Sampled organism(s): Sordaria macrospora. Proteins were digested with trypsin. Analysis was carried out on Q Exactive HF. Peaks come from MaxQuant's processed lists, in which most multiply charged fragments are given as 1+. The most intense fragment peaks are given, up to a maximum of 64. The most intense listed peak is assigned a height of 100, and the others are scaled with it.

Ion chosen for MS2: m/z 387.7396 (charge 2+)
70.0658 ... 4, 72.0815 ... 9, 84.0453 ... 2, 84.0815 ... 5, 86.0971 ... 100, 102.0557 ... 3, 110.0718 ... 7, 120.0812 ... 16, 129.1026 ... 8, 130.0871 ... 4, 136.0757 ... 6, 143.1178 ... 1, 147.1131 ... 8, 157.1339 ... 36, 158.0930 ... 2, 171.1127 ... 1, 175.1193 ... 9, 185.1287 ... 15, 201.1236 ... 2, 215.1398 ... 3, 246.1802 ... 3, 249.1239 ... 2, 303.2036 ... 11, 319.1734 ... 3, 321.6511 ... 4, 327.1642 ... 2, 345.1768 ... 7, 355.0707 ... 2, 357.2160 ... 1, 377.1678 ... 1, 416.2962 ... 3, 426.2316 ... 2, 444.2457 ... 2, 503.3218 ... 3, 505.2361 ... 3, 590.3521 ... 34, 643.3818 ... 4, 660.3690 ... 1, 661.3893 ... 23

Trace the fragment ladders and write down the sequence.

Neutral precursor mass: 773.465 Da, from m/z 387.7396 at charge 2+.

Beginning at water plus a proton (19.018), read the y ions from the C-terminus:
y1 147.1131: +128.0953 = K
y2 246.1802: +99.0671 = V
y3 303.2036: +57.0234 = G
y5 503.3218: +200.1182 = a gap that may be L/I + S, or T + V (this step gives no order)
y6 590.3521: +87.0303 = S
y7 661.3893: +71.0372 = A
From the last y ion to the intact peptide (MH+): 113.08 = L/I

Result: LAS(200.1182 Da)GVK, incomplete where a mass is shown. L stands for leucine or isoleucine, which have the same mass.

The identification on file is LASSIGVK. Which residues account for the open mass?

SI weighs 200.116, for the gap of 200.1182.
Whole peptide: calculated 773.465 Da, measured 773.465.

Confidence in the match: secure
Peaks accounted for: 72.0815 (imm(V)); 84.0815 (imm(K-NH3)); 86.0971 (imm(L/I)); 129.1026 (y1-H2O); 130.0871 (y1-NH3); 143.1178 (int(IG-CO)); 147.1131 (y1); 157.1339 (a2); 171.1127 (int(IG)); 185.1287 (b2); 201.1236 (int(SI)); 246.1802 (y2); 303.2036 (y3); 345.1768 (int(SSIG)); 357.2160 (int(SIGV)); 503.3218 (y5); 590.3521 (y6); 643.3818 (y7-H2O); 661.3893 (y7)